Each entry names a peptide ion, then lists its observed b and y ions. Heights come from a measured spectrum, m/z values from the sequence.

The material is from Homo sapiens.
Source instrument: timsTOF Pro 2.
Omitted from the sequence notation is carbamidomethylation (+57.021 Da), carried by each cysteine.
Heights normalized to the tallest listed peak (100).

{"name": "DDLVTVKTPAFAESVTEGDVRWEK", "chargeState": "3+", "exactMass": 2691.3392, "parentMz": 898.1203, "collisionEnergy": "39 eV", "mz": [344.145,359.206,443.214,445.230,560.275,609.809,643.330,737.875,832.431,837.933,862.418,872.472,889.453,910.944,961.468,1025.516,1125.574,1187.631,1258.668,1273.624,1305.643], "intensity": [40,97,96,81,96,93,59,100,58,59,94,96,39,57,97,45,77,57,31,59,74], "assignment": ["b3","y5 2+","b4","y7 2+","y9 2+","y10 2+","b6","b14 2+","y6","b16 2+","y15 2+","b8","y7","y16 2+","y17 2+","y18 2+","y20 2+","b11","b12","b23 2+","y11"]}

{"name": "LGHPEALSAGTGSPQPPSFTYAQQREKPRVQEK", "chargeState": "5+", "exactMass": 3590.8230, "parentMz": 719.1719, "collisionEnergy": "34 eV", "mz": [276.155,308.172,378.722,718.388,748.918,805.420,876.457,880.974,1046.550,1095.077], "intensity": [81,82,100,45,53,66,84,79,78,51], "assignment": ["y2","b3","y6 2+","b7","y12 2+","b8","b9","y14 2+","y17 2+","y18 2+"]}

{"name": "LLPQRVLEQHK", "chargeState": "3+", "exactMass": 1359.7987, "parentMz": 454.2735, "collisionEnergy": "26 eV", "mz": [227.175,284.172,354.232,412.230,455.267,519.296,541.273,567.823,607.854,624.365,654.357,707.456,753.425,820.540,909.526,1037.585,1077.641,1134.638], "intensity": [1,3,1,3,1,10,2,100,2,11,2,3,2,1,2,1,1,1], "assignment": ["b2","y2","b6 2+","y3","y7 2+","y8 2+","y4","y9 2+","b10 2+","y10 2+","y5","b6","y6","b7","y7","y8","b9","y9"]}

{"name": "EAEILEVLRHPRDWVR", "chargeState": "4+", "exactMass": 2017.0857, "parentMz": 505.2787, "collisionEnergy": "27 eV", "mz": [460.267,556.298,575.294,779.920,788.447], "intensity": [32,62,43,100,72], "assignment": ["y3","b5","y4","b13 2+","y12 2+"]}

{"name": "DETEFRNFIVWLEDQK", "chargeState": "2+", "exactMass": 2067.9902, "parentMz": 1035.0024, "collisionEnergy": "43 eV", "mz": [519.241,778.337,818.404,892.380,917.473,1039.448,1152.532,1251.600,1437.680,1679.806], "intensity": [49,100,52,56,21,9,58,49,9,76], "assignment": ["y4","b6","y6","b7","y7","b8","b9","b10","b11","b13"]}

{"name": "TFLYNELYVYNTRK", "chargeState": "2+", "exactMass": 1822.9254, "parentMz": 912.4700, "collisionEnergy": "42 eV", "mz": [249.123,362.207,518.305,525.271,639.314,681.368,768.356,780.436,881.440,943.500,1056.584,1185.626,1299.669,1420.678,1575.817], "intensity": [69,70,17,89,100,50,75,60,40,89,60,22,76,7,44], "assignment": ["b2","b3","y4","b4","b5","y5","b6","y6","b7","y7","y8","y9","y10","b11","y12"]}

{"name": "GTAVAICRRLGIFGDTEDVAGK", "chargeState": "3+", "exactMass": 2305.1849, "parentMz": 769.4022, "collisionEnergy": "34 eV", "mz": [374.240,513.303,794.425,891.405,966.983,1052.036,1080.547], "intensity": [62,58,100,32,59,70,48], "assignment": ["y4","b6","b15 2+","y9","b18 2+","b20 2+","b21 2+"]}

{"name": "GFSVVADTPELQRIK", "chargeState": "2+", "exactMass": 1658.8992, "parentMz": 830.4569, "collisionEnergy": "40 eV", "mz": [292.129,391.198,416.298,490.266,544.357,561.303,657.441,676.330,777.378,786.483,883.536,984.584,1099.611,1170.648,1269.716,1400.717], "intensity": [67,70,56,56,51,50,33,21,36,50,70,61,61,100,66,37], "assignment": ["b3","b4","y3","b5","y4","b6","y5","b7","b8","y6","y7","y8","y9","y10","y11","b13"]}

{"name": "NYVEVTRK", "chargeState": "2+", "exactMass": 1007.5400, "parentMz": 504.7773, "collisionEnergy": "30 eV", "mz": [278.114,303.214,377.182,404.262,503.330,506.225,632.373,731.441,862.442,894.504], "intensity": [37,25,40,20,45,37,92,100,20,19], "assignment": ["b2","y2","b3","y3","y4","b4","y5","y6","b7","y7"]}

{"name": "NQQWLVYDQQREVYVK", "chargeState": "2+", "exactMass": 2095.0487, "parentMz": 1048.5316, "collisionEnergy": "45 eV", "mz": [371.167,409.245,508.313,557.247,670.331,769.399,1049.574,1327.664,1588.750,1687.819], "intensity": [72,93,85,68,100,68,82,39,38,8], "assignment": ["b3","y3","y4","b4","b5","b6","y8","y10","b12","b13"]}